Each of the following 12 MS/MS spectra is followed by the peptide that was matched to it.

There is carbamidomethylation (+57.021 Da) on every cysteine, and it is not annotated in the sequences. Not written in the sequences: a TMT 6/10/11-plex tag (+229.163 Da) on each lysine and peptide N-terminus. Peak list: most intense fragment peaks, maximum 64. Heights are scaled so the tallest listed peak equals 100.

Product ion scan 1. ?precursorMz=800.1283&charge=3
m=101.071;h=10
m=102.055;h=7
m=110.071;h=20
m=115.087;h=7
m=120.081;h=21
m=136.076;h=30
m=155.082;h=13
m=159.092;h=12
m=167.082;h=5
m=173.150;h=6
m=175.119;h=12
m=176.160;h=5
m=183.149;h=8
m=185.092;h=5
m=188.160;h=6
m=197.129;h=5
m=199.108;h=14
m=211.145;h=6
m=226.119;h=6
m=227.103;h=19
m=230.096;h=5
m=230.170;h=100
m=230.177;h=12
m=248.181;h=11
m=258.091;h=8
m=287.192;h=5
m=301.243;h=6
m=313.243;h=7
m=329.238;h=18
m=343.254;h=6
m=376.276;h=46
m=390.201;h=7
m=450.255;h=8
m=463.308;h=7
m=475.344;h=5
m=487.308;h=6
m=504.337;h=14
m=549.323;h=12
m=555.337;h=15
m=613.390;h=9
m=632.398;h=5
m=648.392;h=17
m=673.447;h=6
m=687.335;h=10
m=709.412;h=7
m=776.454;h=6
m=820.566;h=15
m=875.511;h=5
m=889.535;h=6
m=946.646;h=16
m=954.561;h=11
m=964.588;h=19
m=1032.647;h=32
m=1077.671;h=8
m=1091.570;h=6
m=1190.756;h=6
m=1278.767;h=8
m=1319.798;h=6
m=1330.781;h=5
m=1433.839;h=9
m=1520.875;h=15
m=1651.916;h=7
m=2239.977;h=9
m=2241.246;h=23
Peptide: GYVVWQEVFDNKVK
Assignment confidence: very strong
Explained intensity: 38% | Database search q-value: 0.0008
Peak assignments: y1 +K 376.276, y2 +V 475.344, y4 +NK 946.646, b1 +G 287.192, b2 +Y 450.255, b3 +V 549.323, b4 +V 648.392, b7 +WQE 1091.570, immonium Q 101.071, immonium E 102.055, immonium F 120.081, immonium Y 136.076, immonium W 159.092, tag ion 230.170

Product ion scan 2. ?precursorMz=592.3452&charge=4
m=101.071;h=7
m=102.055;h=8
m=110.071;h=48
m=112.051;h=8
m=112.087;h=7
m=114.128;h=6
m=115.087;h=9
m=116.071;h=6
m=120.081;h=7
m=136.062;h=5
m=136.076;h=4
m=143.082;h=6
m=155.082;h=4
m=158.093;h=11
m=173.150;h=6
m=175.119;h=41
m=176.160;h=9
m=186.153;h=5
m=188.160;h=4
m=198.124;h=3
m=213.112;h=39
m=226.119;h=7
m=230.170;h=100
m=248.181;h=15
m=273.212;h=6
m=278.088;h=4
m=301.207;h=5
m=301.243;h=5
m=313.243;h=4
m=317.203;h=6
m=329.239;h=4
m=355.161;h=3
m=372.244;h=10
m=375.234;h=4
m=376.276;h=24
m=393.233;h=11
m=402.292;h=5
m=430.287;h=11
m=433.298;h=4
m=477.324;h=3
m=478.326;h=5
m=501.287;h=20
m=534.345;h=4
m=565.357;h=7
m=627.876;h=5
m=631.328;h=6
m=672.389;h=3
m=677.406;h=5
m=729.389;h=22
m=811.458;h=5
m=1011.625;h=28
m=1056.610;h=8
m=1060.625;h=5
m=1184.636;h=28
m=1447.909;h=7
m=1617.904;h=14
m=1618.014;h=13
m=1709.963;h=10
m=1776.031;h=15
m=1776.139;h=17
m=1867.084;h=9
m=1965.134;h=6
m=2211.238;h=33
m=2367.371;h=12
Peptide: AAEPGKLEQVRPQELSR
Assignment confidence: strong
Explained intensity: 32% | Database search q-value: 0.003
Peak assignments: y1 +R 175.119, y3 +LS 375.234, y6 +PQE 729.389, b1 +A 301.207, b2 +A 372.244, b3 +E 501.287, b8++ 627.876, y1-NH3 158.093, a1 273.212, immonium Q 101.071, immonium E 102.055, immonium R-NH3 112.087, tag ion 230.170

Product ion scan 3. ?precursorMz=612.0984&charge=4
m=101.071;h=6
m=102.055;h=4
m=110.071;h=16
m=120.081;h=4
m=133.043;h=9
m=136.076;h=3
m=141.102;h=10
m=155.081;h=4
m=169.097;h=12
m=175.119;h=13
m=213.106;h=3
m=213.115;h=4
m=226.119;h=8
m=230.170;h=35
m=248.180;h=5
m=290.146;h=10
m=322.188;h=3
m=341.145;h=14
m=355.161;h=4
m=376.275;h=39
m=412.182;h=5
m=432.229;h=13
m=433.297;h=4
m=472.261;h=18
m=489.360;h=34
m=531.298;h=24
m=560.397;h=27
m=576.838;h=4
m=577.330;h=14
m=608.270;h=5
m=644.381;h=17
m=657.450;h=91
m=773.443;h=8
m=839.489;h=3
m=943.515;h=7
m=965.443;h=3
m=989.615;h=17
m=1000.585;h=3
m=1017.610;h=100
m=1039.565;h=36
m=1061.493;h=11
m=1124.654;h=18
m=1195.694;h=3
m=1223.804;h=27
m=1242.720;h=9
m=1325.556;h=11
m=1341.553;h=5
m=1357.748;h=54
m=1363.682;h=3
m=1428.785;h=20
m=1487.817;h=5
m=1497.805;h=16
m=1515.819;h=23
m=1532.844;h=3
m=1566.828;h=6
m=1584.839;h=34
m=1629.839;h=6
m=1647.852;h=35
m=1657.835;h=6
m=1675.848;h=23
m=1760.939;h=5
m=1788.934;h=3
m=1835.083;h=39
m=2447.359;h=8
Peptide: SQQSKPQDASCLPALK
Assignment confidence: very strong
Explained intensity: 60% | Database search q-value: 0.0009
Peak assignments: y1 +K 376.275, y2 +L 489.360, y3 +A 560.397, y4 +P 657.450, b5 1017.610, b7 +PQ 1242.720, b8 +D 1357.748, b9 +A 1428.785, b10 +S 1515.819, b11 +C 1675.848, b12 +L 1788.934, b5-NH3 1000.585, b10-H2O 1497.805, b11-H2O 1657.835, a5 989.615, a10 1487.817, a11 1647.852, a12 1760.939, PA-CO internal 141.102, PA internal 169.097, PQ internal 226.119, PQD internal 341.145, PQDA internal 412.182, immonium Q 101.071, immonium C(cam) 133.043, tag ion 230.170

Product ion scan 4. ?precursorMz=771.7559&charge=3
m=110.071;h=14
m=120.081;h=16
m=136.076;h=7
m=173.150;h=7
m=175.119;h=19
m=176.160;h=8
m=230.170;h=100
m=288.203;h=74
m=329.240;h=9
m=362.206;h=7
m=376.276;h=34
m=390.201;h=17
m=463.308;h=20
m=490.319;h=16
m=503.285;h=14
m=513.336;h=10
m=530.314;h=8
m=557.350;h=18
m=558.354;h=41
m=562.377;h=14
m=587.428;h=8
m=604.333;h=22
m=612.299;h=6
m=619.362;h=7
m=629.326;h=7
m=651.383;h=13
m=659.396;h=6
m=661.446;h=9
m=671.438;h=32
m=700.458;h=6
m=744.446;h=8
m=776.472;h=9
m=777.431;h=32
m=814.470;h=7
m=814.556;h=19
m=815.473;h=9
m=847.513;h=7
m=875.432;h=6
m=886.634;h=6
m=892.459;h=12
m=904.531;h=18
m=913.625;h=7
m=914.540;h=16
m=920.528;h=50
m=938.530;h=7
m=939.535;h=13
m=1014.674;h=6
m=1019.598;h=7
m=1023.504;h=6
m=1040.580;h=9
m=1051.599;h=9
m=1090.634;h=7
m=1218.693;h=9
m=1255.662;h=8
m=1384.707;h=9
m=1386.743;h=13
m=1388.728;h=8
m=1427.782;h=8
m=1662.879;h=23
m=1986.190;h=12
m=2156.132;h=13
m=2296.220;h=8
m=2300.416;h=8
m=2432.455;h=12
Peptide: SKMDVAQSELDIYLSR
Assignment confidence: strong
Explained intensity: 24% | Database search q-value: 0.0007
Peak assignments: y1 +R 175.119, y5 651.383, b4 920.528, b5 +V 1019.598, b6 +A 1090.634, b7 +Q 1218.693, b11 1662.879, immonium Y 136.076, tag ion 230.170

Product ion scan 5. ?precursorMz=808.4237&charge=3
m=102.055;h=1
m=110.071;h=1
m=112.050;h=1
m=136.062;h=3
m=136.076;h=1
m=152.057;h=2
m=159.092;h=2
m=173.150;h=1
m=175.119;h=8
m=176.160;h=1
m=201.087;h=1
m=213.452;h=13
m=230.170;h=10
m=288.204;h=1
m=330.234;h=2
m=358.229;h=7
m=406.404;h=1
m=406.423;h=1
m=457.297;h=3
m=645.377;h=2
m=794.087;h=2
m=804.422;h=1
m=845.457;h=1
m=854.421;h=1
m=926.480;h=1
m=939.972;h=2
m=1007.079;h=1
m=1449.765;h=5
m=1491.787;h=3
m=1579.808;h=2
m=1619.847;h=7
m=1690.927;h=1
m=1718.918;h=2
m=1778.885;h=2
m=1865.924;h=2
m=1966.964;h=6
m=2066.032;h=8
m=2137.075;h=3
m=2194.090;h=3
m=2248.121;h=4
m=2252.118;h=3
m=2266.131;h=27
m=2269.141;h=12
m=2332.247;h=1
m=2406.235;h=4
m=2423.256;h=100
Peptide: QVTSAEECKQVCWALR
Assignment confidence: very strong
Explained intensity: 67% | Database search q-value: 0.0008
Peak assignments: y1 +R 175.119, y2 +L 288.204, y6 804.422, y9 +CKQ 1449.765, y11++ +EE 854.421, y12 +A 1778.885, y13 +S 1865.924, y14 +T 1966.964, y15 +V 2066.032, b1 +Q 358.229, b2 +V 457.297, b4 +TS 645.377, b6 +AE 845.457, b9 +ECK 1491.787, b10 +Q 1619.847, b11 +V 1718.918, b12++ +C 939.972, a1 330.234, a11 1690.927, prec 2423.256, immonium E 102.055, immonium W 159.092, tag ion 230.170

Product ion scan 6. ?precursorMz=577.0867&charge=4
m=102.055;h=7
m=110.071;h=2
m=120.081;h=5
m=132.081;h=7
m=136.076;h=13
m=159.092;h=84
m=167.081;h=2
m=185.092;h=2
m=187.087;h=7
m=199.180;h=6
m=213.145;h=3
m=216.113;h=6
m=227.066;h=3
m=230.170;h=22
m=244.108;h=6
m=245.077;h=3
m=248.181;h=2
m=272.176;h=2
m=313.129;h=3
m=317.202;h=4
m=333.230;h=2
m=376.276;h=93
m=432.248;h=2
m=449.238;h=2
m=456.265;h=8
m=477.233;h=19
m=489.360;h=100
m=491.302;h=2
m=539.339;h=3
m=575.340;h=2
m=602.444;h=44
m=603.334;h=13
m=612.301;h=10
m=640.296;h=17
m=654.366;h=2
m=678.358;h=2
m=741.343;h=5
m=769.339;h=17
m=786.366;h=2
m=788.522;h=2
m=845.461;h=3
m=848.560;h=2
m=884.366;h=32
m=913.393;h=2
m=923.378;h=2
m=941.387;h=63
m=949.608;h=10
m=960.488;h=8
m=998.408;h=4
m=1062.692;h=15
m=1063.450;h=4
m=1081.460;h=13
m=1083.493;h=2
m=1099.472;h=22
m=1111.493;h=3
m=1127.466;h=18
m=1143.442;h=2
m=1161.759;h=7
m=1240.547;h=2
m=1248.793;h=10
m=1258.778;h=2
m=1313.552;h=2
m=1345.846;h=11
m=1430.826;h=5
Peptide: PEFLEDPSVLTKDK
Assignment confidence: very strong
Explained intensity: 28% | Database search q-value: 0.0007
Peak assignments: y1 +K 376.276, y2 +D 491.302, y3 +K 848.560, y4 +T 949.608, y5 +L 1062.692, y6 +V 1161.759, y7 +S 1248.793, y8 +P 1345.846, b2 +PE 456.265, b3 +F 603.334, b5 +LE 845.461, b6 +D 960.488, a3 575.340, immonium E 102.055, immonium F 120.081, tag ion 230.170

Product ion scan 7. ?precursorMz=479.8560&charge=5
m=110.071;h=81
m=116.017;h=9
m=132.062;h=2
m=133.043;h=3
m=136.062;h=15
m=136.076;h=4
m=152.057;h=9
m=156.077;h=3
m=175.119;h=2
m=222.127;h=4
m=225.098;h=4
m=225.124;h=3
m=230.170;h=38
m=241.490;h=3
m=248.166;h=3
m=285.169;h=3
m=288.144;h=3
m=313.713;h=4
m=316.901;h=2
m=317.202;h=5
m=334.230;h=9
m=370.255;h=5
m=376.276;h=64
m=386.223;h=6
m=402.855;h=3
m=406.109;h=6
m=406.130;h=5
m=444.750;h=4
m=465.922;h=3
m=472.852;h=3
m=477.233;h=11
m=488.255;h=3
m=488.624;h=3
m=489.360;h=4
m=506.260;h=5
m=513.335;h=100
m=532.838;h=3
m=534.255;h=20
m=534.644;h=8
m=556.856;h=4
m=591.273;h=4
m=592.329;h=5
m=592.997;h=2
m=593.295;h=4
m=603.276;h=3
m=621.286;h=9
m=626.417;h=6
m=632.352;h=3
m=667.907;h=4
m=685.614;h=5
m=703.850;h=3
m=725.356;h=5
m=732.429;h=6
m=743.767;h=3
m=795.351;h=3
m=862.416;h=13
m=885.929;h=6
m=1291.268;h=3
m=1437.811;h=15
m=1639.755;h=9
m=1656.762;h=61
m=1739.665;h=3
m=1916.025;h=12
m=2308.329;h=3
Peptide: SCGSSSHENRPLDLLHK
Assignment confidence: very strong
Explained intensity: 68% | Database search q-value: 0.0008
Peak assignments: y1 +K 376.276, y2 +H 513.335, y3 +L 626.417, y3++ 313.713, y4++ +L 370.255, y7++ +PLD 532.838, y9++ +NR 667.907, y10++ +E 732.429, y10+++ 488.624, y13+++ +SSH 592.329, b1 +S 317.202, b2 +C 477.233, b3 +G 534.255, b4 +S 621.286, b6 +SS 795.351, b13 1656.762, b4-H2O 603.276, a3 506.260, a4 593.295, SH internal 225.098, immonium H 110.071, immonium C(cam) 133.043, tag ion 230.170

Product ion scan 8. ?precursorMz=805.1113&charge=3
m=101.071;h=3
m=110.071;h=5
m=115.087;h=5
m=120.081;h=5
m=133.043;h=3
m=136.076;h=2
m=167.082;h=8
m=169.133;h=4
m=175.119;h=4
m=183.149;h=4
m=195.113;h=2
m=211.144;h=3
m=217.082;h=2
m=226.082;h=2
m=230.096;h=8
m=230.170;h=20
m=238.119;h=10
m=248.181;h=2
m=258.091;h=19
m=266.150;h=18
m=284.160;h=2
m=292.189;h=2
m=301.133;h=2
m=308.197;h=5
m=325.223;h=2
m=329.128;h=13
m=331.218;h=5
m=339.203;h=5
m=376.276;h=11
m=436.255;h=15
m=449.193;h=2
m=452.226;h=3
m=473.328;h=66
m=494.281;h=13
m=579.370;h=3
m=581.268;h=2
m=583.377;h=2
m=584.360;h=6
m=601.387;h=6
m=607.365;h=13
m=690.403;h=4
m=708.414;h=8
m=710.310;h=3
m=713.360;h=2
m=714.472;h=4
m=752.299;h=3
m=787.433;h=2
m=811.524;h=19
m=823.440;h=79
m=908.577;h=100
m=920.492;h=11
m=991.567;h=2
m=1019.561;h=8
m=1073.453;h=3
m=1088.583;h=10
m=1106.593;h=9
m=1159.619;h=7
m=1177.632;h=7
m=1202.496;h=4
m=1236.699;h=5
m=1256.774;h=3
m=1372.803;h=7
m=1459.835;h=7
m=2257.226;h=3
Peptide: TYITDPVSAPCAPPLQPK
Assignment confidence: very strong
Explained intensity: 85% | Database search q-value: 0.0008
Peak assignments: y1 +K 376.276, y2 +P 473.328, y3 +Q 601.387, y4 +L 714.472, y5 +P 811.524, y6 +P 908.577, y9 +PCA 1236.699, b1 +T 331.218, b2 +Y 494.281, b3 +I 607.365, b4 +T 708.414, b5 +D 823.440, b6 +P 920.492, b7 +V 1019.561, b8 +S 1106.593, b9 +A 1177.632, y3-H2O 583.377, y3-NH3 584.360, y13-NH3++ 787.433, b4-H2O 690.403, b8-H2O 1088.583, b9-H2O 1159.619, a3 579.370, a7 991.567, PL-CO internal 183.149, PP internal 195.113, PL internal 211.144, TD internal 217.082, PC-CO internal 230.096, PC internal 258.091, APP internal 266.150, PVS internal 284.160, PPL internal 308.197, APC internal 329.128, PLQ internal 339.203, PPLQ internal 436.255, immonium Q 101.071, immonium C(cam) 133.043, immonium Y 136.076, tag ion 230.170

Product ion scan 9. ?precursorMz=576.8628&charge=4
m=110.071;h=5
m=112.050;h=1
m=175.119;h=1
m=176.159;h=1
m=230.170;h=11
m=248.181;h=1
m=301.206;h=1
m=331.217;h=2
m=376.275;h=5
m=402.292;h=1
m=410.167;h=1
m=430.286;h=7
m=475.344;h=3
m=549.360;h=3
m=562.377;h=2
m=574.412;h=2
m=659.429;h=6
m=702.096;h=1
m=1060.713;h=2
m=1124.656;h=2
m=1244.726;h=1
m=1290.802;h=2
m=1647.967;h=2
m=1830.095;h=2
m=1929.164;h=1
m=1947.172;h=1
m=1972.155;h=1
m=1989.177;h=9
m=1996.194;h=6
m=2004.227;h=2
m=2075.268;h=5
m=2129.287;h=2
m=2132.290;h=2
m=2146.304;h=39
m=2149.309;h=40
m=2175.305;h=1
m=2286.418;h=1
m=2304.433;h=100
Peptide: AQEKVTEKEVVK
Assignment confidence: strong
Explained intensity: 47% | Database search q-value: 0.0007
Peak assignments: y1 +K 376.275, y2 +V 475.344, y3 +V 574.412, y5 +KE 1060.713, y7 +TE 1290.802, y11 2004.227, b1 +A 301.206, b7 1244.726, b10 +KEV 1830.095, b11 +V 1929.164, prec 2304.433, tag ion 230.170

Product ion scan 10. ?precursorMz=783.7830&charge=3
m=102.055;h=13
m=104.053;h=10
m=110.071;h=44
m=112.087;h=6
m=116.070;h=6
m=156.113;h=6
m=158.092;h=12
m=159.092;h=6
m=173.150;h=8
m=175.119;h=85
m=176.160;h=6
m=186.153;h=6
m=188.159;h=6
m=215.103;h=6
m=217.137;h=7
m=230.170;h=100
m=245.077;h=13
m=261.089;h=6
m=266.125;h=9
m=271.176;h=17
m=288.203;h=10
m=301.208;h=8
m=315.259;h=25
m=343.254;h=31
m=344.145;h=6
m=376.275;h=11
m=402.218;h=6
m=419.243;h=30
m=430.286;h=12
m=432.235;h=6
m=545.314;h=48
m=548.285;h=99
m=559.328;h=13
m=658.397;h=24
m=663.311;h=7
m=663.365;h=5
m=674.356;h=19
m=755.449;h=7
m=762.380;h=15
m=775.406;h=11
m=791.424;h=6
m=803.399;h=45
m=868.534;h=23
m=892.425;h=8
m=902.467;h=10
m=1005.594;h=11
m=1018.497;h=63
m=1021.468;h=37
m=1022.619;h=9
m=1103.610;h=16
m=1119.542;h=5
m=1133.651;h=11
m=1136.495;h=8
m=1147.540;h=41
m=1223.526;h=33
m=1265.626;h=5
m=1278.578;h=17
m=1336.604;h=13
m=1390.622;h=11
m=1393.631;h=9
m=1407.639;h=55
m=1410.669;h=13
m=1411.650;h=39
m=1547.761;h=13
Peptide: TVEVPIHQLPASMNNLK
Assignment confidence: strong
Explained intensity: 23% | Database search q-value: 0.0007
Peak assignments: y1 +K 376.275, y8 1103.610, b2 +TV 430.286, b3 +E 559.328, b4 +V 658.397, b5 +P 755.449, b6 +I 868.534, b7 +H 1005.594, b8 +Q 1133.651, immonium E 102.055, immonium M 104.053, immonium H 110.071, tag ion 230.170

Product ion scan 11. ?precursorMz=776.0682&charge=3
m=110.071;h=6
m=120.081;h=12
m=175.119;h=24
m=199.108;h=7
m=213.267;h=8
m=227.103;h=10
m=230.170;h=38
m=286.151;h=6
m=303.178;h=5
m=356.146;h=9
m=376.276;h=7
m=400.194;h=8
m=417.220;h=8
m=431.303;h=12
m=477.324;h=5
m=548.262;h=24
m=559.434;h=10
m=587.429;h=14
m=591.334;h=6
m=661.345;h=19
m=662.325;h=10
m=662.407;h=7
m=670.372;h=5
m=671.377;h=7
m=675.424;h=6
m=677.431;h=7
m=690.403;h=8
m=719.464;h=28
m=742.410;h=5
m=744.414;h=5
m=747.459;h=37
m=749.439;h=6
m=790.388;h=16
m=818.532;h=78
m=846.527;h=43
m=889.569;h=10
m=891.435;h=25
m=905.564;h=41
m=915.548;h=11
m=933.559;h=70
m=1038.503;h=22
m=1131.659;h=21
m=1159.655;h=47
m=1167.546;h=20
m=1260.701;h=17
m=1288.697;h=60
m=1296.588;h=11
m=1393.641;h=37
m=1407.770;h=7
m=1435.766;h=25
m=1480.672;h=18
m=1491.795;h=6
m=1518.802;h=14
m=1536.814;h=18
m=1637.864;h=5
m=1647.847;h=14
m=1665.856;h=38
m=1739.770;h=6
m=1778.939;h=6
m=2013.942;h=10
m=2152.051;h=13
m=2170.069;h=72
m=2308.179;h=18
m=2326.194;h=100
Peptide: KCVSPEEFTEIMNQR
Assignment confidence: very strong
Explained intensity: 81% | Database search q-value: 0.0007
Peak assignments: y1 +R 175.119, y2 +Q 303.178, y3 +N 417.220, y4 +M 548.262, y5 +I 661.345, y6 +E 790.388, y7 +T 891.435, y8 +F 1038.503, y9 +E 1167.546, y10 +E 1296.588, y11 +P 1393.641, y12 +S 1480.672, y14 +CV 1739.770, b1 +K 587.429, b2 +C 747.459, b3 +V 846.527, b4 +S 933.559, b6 +PE 1159.655, b7 +E 1288.697, b8 +F 1435.766, b9 +T 1536.814, b10 +E 1665.856, b11 +I 1778.939, y2-NH3 286.151, y3-NH3 400.194, b4-H2O 915.548, b9-H2O 1518.802, b10-H2O 1647.847, a1 559.434, a2 719.464, a3 818.532, a4 905.564, a6 1131.659, a7 1260.701, a8 1407.770, a10 1637.864, prec 2326.194, PE-CO internal 199.108, PE internal 227.103, PEE internal 356.146, immonium F 120.081, tag ion 230.170

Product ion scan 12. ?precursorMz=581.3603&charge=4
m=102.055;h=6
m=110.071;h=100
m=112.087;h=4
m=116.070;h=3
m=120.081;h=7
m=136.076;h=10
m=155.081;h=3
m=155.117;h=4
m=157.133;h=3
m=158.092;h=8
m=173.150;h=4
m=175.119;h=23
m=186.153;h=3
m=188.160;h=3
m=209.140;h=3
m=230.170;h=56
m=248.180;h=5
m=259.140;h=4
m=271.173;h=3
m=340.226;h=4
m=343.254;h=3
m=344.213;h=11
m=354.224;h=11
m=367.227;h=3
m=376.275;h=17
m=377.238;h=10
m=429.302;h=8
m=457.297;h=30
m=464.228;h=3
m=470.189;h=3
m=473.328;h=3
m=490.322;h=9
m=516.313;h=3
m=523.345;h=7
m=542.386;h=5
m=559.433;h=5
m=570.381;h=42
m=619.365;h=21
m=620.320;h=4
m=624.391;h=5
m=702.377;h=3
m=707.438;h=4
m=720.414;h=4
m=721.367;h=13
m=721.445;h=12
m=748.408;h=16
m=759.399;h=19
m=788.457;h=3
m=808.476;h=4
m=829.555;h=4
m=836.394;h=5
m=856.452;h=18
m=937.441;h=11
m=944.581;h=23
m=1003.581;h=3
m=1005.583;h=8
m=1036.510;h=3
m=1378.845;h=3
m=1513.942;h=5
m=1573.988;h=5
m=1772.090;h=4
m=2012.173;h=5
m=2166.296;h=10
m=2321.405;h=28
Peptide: KLEDVKNSPTFK
Assignment confidence: strong
Explained intensity: 22% | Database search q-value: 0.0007
Peak assignments: y1 +K 376.275, y2 +F 523.345, y3 +T 624.391, y4 +P 721.445, y5 +S 808.476, y8 +VKN 1378.845, b3 +KLE 829.555, b4 +D 944.581, a1 559.433, immonium E 102.055, immonium F 120.081, tag ion 230.170

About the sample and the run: The origin of the sample is Homo sapiens. Proteins were cut into peptides with trypsin. For these measurements the instrument was Q Exactive HF-X. Fragments with a clear isotope pattern were recalculated as singly charged ions.